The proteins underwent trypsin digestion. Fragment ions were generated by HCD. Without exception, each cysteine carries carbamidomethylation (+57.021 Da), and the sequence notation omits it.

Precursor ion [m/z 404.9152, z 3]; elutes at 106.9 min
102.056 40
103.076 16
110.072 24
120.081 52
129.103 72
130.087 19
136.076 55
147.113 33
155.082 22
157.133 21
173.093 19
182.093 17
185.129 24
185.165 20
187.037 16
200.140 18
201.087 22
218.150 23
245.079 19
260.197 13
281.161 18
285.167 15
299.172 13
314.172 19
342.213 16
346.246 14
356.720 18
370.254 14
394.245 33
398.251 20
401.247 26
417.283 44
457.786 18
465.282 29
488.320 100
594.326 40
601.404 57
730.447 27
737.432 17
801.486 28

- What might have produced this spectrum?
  {"QAVLAELAAKAK": "confident"}

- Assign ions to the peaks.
  102.056	E immonium
129.103	y1-H2O
130.087	y1-NH3
147.113	y1
157.133	internal-LA-CO
173.093	internal-AE-CO
182.093	b2-H2O
185.129	internal-LA
200.140	y2-H2O
201.087	internal-AE
218.150	y2
281.161	b3-H2O
299.172	b3
314.172	internal-LAE
342.213	internal-AAKA
346.246	y3
356.720	y7-H2O(2+)
394.245	b4-H2O
401.247	y8(2+)
417.283	y4
457.786	y9(2+)
465.282	b5-H2O
488.320	y5
594.326	b6-H2O
601.404	y6
730.447	y7
801.486	y8

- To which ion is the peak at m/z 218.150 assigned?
  What appears at m/z 218.150 is y2, namely the last 2 residues (AK), charge 1+.

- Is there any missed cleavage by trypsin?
  No cut occurred after K10, so the count is 1.

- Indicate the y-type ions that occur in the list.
  y1, y2, y3, y4, y5, y6, y7, y8 and y9.

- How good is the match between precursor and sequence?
  Theoretical m/z = 404.9152, thus error = 0.0 ppm.